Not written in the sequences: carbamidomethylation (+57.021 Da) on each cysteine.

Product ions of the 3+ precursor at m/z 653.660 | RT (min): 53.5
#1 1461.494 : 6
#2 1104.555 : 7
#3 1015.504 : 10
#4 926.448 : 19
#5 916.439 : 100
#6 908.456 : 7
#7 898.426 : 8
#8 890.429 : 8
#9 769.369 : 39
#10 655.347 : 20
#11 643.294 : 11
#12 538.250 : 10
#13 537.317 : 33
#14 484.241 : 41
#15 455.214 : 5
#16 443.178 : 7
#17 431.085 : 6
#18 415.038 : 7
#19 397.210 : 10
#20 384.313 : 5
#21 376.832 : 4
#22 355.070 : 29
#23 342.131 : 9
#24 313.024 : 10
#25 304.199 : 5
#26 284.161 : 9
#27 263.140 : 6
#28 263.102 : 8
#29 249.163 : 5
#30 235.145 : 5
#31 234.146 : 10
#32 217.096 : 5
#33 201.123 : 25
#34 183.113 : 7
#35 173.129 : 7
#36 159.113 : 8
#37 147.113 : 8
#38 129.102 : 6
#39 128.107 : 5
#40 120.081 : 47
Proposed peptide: VTTPDEITSVFDGISYSK
Probability correct: 99%
Mods: none | Formula: C87H135N19O32 | Calculated monoisotopic mass: 1957.9521 Da | Matched intensity: 67% | Backbone bonds with an ion: 9 of 17
Peak identities:
#1 1461.494 : 6 unknown
#2 1104.555 : 7 unknown
#3 1015.504 : 10 y9
#4 926.448 : 19 b9-H2O
#5 916.439 : 100 y8
#6 908.456 : 7 unknown
#7 898.426 : 8 y8-H2O
#8 890.429 : 8 unknown
#9 769.369 : 39 y7
#10 655.347 : 20 unknown
#11 643.294 : 11 b6
#12 538.250 : 10 unknown
#13 537.317 : 33 unknown
#14 484.241 : 41 y4
#15 455.214 : 5 PDEI internal
#16 443.178 : 7 TPDE internal
#17 431.085 : 6 unknown
#18 415.038 : 7 unknown
#19 397.210 : 10 y3
#20 384.313 : 5 unknown
#21 376.832 : 4 unknown
#22 355.070 : 29 unknown
#23 342.131 : 9 PDE internal
#24 313.024 : 10 unknown
#25 304.199 : 5 unknown
#26 284.161 : 9 b3-H2O
#27 263.140 : 6 unknown
#28 263.102 : 8 FD internal
#29 249.163 : 5 unknown
#30 235.145 : 5 unknown
#31 234.146 : 10 y2
#32 217.096 : 5 unknown
#33 201.123 : 25 b2
#34 183.113 : 7 b2-H2O
#35 173.129 : 7 a2
#36 159.113 : 8 unknown
#37 147.113 : 8 y1
#38 129.102 : 6 y1-H2O
#39 128.107 : 5 unknown
#40 120.081 : 47 imm. F

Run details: Taxon: Homo sapiens. Fragmentation used: HCD.